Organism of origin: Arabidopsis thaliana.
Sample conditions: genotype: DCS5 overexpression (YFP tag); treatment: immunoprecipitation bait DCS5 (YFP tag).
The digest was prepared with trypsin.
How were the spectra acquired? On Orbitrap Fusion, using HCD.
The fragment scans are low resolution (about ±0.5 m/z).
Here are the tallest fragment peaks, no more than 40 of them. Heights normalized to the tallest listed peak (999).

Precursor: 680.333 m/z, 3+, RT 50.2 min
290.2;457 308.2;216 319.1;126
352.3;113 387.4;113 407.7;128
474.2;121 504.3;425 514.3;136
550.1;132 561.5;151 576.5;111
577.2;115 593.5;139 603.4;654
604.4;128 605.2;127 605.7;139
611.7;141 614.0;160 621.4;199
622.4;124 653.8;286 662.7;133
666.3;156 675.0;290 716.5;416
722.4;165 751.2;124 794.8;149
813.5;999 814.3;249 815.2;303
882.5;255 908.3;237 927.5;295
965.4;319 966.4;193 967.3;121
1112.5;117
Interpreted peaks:
ion	m/z
y(2) +DR	290.2
y(4) +VD	504.3
y(5) +V	603.4
y(6) +L	716.5
y(7) +P	813.5
y(8) +N	927.5
b(3) +GIH	308.2
b(6) +ELA	621.4
b(7) +T	722.4
b(10) +ADG	965.4
b(11) +M(ox)	1112.5
b(12)^2+ +N	614.0
b(13)^2+ +P	662.7
y(5) iso1	604.4
y(7) iso1	814.3
b(10) iso1	966.4
Peptide: GIHELATADGM(ox)NPLVVDDR, probability 0.99
Molecular formula: C85H139N25O31S
Calculated mass: 2037.9790 Da
Backbone bonds with an ion: 10 of 18
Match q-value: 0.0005
Neutral mass: 2037.977 Da
Stretches of unproven order: G1-H3, E4-A6, A8-G10, V16-D17, D18-R19